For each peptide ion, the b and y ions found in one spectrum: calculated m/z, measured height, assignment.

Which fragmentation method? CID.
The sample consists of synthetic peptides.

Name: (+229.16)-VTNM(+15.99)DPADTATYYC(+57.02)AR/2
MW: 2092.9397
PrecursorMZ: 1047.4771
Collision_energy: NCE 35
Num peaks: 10
329.239 3 b1
544.329 3 b3
732.313 3 y5
806.392 47 b5
833.361 3 y6
1005.446 47 y8
1089.508 20 b8
1288.563 100 y11
1403.590 3 y12
1765.716 3 y15

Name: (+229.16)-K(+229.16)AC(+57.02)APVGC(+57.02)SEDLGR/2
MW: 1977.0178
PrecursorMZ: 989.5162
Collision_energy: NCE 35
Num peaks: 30
345.224 67 y3
460.251 14 y4
571.841 3 b7++
587.428 50 b1
589.294 2 y5
651.857 7 b8++
658.465 24 b2
676.326 10 y6
695.373 2 b9++
696.306 2 y13++
759.894 15 b10++
817.408 96 b11++
818.496 33 b3
836.357 9 y7
873.950 30 b12++
889.533 62 b4
893.378 41 y8
902.460 30 b13++
1085.654 27 b6
1089.499 64 y10
1142.676 15 b7
1160.536 31 y11
1302.706 11 b8
1320.567 29 y12
1389.738 4 b9
1391.604 58 y13
1518.781 19 b10
1633.808 100 b11
1746.892 4 b12
1803.913 23 b13

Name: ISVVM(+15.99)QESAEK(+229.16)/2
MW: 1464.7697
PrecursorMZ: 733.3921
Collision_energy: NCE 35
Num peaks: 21
300.192 4 b3
376.276 100 y1
399.260 12 b4
460.748 4 y6++
505.318 71 y2
534.266 29 y7++
546.296 17 b5
576.355 50 y3
583.800 46 y8++
633.334 33 y9++
663.387 88 y4
674.354 25 b6
676.850 25 y10++
792.430 54 y5
803.397 29 b7
890.429 17 b8
920.489 67 y6
961.466 12 b9
1067.524 58 y7
1090.509 29 b10
1166.592 12 y8

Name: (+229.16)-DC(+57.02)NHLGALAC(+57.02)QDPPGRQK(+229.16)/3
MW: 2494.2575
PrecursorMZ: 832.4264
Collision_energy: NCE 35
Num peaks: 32
345.197 1 b1
359.232 1 y4++
376.276 4 y1
407.758 4 y5++
435.210 1 b5++
456.285 100 y6++
463.721 2 b6++
499.240 3 b7++
504.334 3 y2
505.228 2 b2
555.782 2 b8++
591.300 2 b9++
619.271 2 b3
657.843 2 y9++
693.362 1 y10++
717.457 2 y4
735.345 2 b11++
749.904 1 y11++
756.330 7 b4
792.858 6 b12++
813.933 2 y13++
814.510 11 y5
869.414 4 b5
870.475 3 y14++
911.562 14 y6
926.435 1 b6
997.472 2 b7
1060.502 1 b17++
1076.041 1 y17++
1110.556 2 b8
1181.594 1 b9
1584.710 32 b12

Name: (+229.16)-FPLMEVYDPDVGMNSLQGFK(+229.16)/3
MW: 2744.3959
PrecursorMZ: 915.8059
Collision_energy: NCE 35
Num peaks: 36
376.276 46 y1
377.239 12 b1
454.774 1 y6++
474.291 5 b2
511.795 2 y7++
523.344 18 y2
577.315 3 y8++
580.366 76 y3
587.375 8 b3
605.826 15 y9++
655.360 8 y10++
708.424 49 y4
718.416 10 b4
761.400 81 y12++
818.914 15 y13++
821.508 14 y5
847.459 21 b5
900.445 8 y14++
908.540 7 y6
946.527 31 b6
1014.501 2 y16++
1022.583 20 y7
1109.590 43 b7
1136.563 2 y18++
1153.624 5 y8
1210.645 33 y9
1224.617 100 b8
1309.714 2 y10
1424.740 2 y11
1436.697 8 b10
1521.793 5 y12
1535.765 25 b11
1592.787 4 b12
1636.820 1 y13
1723.827 5 b13
1837.870 2 b14

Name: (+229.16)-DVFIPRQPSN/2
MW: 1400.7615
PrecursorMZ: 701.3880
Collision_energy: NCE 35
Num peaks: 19
220.093 2 y2
317.146 8 y3
345.197 69 b1
444.266 34 b2
445.204 11 y4
479.290 22 b6++
479.759 19 y8++
529.293 17 y9++
543.319 34 b7++
591.334 100 b3
601.305 9 y5
635.361 44 b9++
704.418 29 b4
801.471 6 b5
811.442 18 y7
957.572 13 b6
958.510 34 y8
1057.579 28 y9
1085.630 4 b7

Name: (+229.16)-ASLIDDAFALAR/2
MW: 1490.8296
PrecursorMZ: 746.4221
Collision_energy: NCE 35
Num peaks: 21
246.156 1 y2
301.207 10 b1
359.240 2 y3
388.239 14 b2
430.277 4 y4
501.323 22 b3
577.346 4 y5
614.407 19 b4
648.383 100 y6
729.434 58 b5
763.410 53 y7
844.461 79 b6
878.437 18 y8
915.498 25 b7
991.521 17 y9
1062.567 10 b8
1104.605 9 y10
1133.604 15 b9
1191.637 22 y11
1246.688 9 b10
1317.725 11 b11

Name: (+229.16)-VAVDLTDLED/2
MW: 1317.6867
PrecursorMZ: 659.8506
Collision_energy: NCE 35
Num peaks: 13
263.087 22 y2
329.239 9 b1
376.171 13 y3
491.198 17 y4
499.344 26 b3
592.246 100 y5
614.371 30 b4
705.330 4 y6
727.455 39 b5
820.357 17 y7
828.503 52 b6
943.530 78 b7
1056.614 70 b8

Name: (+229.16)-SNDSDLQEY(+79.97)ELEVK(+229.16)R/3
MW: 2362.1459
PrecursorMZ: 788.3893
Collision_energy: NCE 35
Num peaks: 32
266.692 2 y2++
316.226 7 y3++
380.748 3 y4++
431.245 5 b2
437.290 19 y5++
501.811 4 y6++
532.377 5 y2
546.272 62 b3
623.326 25 y7++
631.445 7 y3
633.304 5 b4
687.847 5 y8++
748.331 78 b5
751.876 2 y9++
760.488 9 y4
808.418 56 y10++
861.415 22 b6
865.932 5 y11++
873.572 3 y5
909.448 100 y12++
966.961 3 y13++
989.474 15 b7
1002.615 3 y6
1023.983 7 y14++
1095.024 30 b14++
1118.516 12 b8
1245.644 2 y7
1361.546 3 b9
1374.687 1 y8
1490.589 4 b10
1603.673 2 b11
1732.715 3 b12

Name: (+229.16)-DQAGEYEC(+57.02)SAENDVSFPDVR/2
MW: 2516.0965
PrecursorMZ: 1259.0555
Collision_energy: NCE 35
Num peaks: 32
473.256 14 b2
486.267 10 y4
544.293 12 b3
601.314 8 b4
633.336 11 y5
720.367 23 y6
730.357 34 b5
812.849 1 y14++
819.436 75 y7
893.420 18 b6
894.381 5 y15++
934.463 6 y8
1022.463 30 b7
1022.931 8 y18++
1048.506 25 y9
1086.961 3 y19++
1177.548 8 y10
1182.494 15 b8
1248.585 5 y11
1269.526 7 b9
1335.618 17 y12
1340.563 18 b10
1469.605 24 b11
1495.648 24 y13
1583.648 15 b12
1624.691 11 y14
1698.675 100 b13
1787.754 25 y15
1797.744 25 b14
1884.776 15 b15
1916.797 4 y16
1973.818 16 y17

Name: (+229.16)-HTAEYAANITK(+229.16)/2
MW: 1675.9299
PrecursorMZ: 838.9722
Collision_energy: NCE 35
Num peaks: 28
367.229 32 b1
376.276 41 y1
416.214 2 b5++
451.732 5 b6++
468.277 28 b2
477.323 65 y2
487.251 5 b7++
505.298 3 y7++
539.314 25 b3
544.272 7 b8++
590.407 24 y3
600.814 2 b9++
651.338 4 b10++
655.861 1 y10++
668.357 84 b4
704.450 50 y4
775.488 69 y5
831.420 100 b5
846.525 37 y6
902.457 46 b6
973.494 30 b7
1009.588 77 y7
1087.537 37 b8
1138.631 37 y8
1200.621 31 b9
1209.668 48 y9
1301.669 12 b10
1310.715 63 y10